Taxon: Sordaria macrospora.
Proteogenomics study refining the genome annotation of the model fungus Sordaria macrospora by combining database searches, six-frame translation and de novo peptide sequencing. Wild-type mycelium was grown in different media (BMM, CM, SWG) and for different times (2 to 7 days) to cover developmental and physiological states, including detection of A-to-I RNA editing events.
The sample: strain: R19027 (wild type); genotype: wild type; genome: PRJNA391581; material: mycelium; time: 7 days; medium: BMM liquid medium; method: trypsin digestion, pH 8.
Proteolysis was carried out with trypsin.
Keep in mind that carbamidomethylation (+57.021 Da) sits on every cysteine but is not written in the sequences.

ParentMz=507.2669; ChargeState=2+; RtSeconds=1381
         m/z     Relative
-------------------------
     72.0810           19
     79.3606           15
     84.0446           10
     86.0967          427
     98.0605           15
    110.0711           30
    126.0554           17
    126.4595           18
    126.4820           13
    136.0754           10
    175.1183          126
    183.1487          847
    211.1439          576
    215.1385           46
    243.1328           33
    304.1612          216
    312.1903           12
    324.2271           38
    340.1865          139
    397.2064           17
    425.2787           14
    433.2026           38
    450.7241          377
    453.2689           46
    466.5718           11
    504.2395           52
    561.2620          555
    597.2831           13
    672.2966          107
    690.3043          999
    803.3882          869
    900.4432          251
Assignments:
690.3043  y6
803.3882  y7
183.1487  a2
211.1439  b2
561.2620  y5
86.0967  L/I immonium
450.7241  y8++
900.4432  y8
304.1612  y2
340.1865  int(PLE)
175.1183  y1
672.2966  y6-H2O
504.2395  y4
453.2689  b4
215.1385  int(LE-CO)
324.2271  b3
433.2026  y3
243.1328  int(LE)
397.2064  int(PLEG)
425.2787  a4
597.2831  int(PLEGAE)
84.0446  E-H2O immonium
Proposed sequence: LPLEGAEER
Confidence: 0.99
Competing matches: nothing close
PTMs: none | Chemical formula: C43H72N12O16 | Cleavages seen: 8 of 8 | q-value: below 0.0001 | Protein: chitinase (SMACR_06074, A0A8S8ZG41) | Residues: 425-433 | Organism: Sordaria macrospora | Stretches of unproven order: none